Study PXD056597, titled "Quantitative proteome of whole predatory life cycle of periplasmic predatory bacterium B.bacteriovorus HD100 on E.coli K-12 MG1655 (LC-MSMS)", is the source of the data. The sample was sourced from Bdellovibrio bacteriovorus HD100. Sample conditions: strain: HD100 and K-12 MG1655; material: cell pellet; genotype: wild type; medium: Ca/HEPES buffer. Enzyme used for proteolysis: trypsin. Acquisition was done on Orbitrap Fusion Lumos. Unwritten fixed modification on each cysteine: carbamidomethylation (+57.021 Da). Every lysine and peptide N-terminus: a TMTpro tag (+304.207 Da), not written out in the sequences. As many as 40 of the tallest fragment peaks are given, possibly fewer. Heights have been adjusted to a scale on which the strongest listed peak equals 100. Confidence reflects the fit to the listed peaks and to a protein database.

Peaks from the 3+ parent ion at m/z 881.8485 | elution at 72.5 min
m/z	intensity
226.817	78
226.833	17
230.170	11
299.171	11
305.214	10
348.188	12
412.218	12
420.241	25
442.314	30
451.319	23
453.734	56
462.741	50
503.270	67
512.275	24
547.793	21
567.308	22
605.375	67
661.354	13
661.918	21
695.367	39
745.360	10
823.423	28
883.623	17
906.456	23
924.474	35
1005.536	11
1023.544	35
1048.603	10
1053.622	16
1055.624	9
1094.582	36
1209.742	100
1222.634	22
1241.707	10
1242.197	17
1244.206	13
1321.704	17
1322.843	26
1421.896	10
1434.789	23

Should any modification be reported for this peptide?
No modification to report.

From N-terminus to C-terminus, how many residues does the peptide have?
Residue count: 15.

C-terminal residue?
The residue is lysine (K).

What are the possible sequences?
#1 DFQQTVAQVLPNDKK (0.99)

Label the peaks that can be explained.
1209.742 -> y5+; 605.375 -> y5++; 695.367 -> b3+; 1094.582 -> b7+; 924.474 -> b5+; 1023.544 -> b6+; 442.314 -> y2++; 823.423 -> b4+; 420.241 -> b1+; 451.319 -> y1+; 906.456 -> b5-H2O+; 1434.789 -> b10+; 1222.634 -> b8+; 567.308 -> b2+; 661.918 -> y6++; 1321.704 -> b9+; 883.623 -> y2+; 299.171 -> int VAQ; 1005.536 -> b6-H2O+; 1421.896 -> y7+; 305.214 -> intact tag

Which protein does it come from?
Outer membrane lipoprotein BamD-like domain-containing protein (Bd2102, Q6MLB2), residues 63 to 77.